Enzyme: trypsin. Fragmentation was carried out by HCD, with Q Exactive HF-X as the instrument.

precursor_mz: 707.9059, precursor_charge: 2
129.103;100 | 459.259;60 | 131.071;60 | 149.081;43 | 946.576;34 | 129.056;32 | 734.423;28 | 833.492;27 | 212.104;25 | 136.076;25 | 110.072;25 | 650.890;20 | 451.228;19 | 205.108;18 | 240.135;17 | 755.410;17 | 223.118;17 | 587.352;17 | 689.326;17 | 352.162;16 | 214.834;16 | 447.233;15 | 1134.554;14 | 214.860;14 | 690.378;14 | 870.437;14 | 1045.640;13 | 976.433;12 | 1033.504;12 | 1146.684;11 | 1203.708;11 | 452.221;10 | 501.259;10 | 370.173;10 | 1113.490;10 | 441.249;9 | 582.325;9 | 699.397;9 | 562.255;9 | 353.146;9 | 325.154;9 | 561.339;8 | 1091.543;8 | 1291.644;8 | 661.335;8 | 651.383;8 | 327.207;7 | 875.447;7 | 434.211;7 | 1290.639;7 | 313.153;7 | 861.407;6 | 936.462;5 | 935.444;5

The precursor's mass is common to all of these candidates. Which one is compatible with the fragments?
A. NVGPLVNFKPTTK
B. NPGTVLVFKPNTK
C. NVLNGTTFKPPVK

B
Matching the b and y ions to the spectrum gives 1 for A, 12 for B and 3 for C.

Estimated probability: 99%
Interpreted peaks: {"129.103": "y1-H2O", "212.104": "b2", "313.153": "internal PNT", "352.162": "b4-H2O", "353.146": "b4-NH3", "370.173": "b4", "441.249": "y4-H2O", "451.228": "b5-H2O", "452.221": "b5-NH3", "459.259": "y4", "582.325": "b6", "587.352": "y5", "650.890": "y12++", "699.397": "precursor-NH3++", "734.423": "y6", "833.492": "y7", "946.576": "y8", "1045.640": "y9", "1146.684": "y10", "1203.708": "y11"}